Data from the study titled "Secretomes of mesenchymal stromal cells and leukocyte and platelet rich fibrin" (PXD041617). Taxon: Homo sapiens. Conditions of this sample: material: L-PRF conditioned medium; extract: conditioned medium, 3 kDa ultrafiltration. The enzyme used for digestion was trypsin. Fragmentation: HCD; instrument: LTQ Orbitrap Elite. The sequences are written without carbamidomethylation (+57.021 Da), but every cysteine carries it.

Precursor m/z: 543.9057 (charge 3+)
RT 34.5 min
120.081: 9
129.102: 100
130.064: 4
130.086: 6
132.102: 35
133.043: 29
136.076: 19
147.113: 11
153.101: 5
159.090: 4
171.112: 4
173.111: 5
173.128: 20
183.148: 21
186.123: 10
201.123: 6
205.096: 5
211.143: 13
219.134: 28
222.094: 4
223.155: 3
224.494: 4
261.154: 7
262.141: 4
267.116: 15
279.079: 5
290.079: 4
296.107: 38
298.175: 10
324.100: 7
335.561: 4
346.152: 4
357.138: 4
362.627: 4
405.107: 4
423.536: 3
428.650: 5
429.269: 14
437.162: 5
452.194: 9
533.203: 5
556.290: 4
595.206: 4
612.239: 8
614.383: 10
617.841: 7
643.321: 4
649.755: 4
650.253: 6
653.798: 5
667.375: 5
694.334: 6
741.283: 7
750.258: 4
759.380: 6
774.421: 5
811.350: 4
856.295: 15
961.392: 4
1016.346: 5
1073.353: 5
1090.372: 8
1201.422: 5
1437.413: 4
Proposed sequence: CYKCEDCGKPLSI (99%)
PTMs: only the fixed ones; Chemical formula: C67H108N18O23S3; Explained intensity: 54%; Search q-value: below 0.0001; Protein match: Zyxin (ZYX, Q15942); Location: 534-546; Taxon: Homo sapiens; Observed mass: 1628.695 Da; Peptide ends: one end was not made by the enzyme
Peak assignments: y1+ at 132.10 | a1+ at 133.04 | imm. Y at 136.08 | int. PL-CO at 183.15 | int. GK at 186.12 | y2-H2O+ at 201.12 | int. PL at 211.14 | y2+ at 219.13 | int. CE at 290.08 | a2+ at 296.11 | int. PLS at 298.18 | b2+ at 324.10 | int. CGK at 346.15 | b5-NH3++ at 362.63 | int. CED at 405.11 | b6++ at 428.65 | y4+ at 429.27 | b3+ at 452.19 | int. KCED at 533.20 | b4-NH3+ at 595.21 | b4+ at 612.24 | y6+ at 614.38 | b10++ at 649.76 | b10++ iso1 at 650.25 | y11++ at 653.80 | b5+ at 741.28 | y7+ at 774.42 | b6+ at 856.30 | b7+ at 1016.35 | b8+ at 1073.35 | b9+ at 1201.42